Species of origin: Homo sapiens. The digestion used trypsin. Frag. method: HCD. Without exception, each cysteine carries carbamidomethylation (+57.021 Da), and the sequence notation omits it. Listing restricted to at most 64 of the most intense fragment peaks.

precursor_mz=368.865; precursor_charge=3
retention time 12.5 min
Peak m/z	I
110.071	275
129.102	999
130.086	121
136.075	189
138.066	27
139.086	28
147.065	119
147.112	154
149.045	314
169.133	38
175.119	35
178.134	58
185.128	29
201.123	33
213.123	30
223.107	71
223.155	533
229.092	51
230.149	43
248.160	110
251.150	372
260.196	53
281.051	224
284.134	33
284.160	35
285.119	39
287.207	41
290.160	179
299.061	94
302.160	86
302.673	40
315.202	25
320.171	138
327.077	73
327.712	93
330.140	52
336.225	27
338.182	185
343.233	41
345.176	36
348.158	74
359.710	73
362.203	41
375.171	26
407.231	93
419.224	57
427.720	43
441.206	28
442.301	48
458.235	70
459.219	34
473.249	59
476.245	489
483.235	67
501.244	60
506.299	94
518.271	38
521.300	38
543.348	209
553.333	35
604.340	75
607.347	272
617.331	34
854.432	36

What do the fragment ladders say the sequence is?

The precursor at m/z 368.865 with charge 3+ has a neutral mass of 1103.573 Da.

y ladder, read from the C-terminal end, beginning with water plus a proton (19.018):
y1 147.112: +128.094 = K
y2 248.160: +101.048 = T
y3 362.203: +114.043 = N
y4 419.224: +57.021 = G
y5 476.245: +57.021 = G
y6 604.340: +128.095 = K
y8 854.432: +250.092 = a mass that would fit S + Y
Going from the last y ion to the whole peptide (MH+): 250.15 = a mass that would fit H + L/I

b ladder (N-terminus first), start = proton (1.007):
b2 251.150: +250.143 = a mass that would fit H + L/I
b3 338.182: +87.032 = S
b4 501.244: +163.062 = Y

Sequence with mass gaps: [gap 250.143]SYKGGNTK.

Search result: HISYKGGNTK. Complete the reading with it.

HI accounts for the 250.143 gap (calc. 250.143).
The peptide's calculated mass is 1103.572 Da.

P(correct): 99%
Fragment ions:
mz,ion
129.102,y(1)-H2O
223.155,a(2)
476.245,y(5)
251.150,b(2)
110.071,immonium H
136.075,immonium Y
338.182,b(3)
147.112,y(1)
320.171,b(3)-H2O
130.086,y(1)-NH3
248.160,y(2)
604.340,y(6)
458.235,y(5)-H2O
483.235,b(4)-H2O
501.244,b(4)
473.249,a(4)
419.224,y(4)
330.140,internal GGNT
229.092,internal GGN
230.149,y(2)-H2O
427.720,y(8)^2
362.203,y(3)
302.673,y(6)^2
854.432,y(8)
345.176,y(3)-NH3
459.219,y(5)-NH3
201.123,internal IS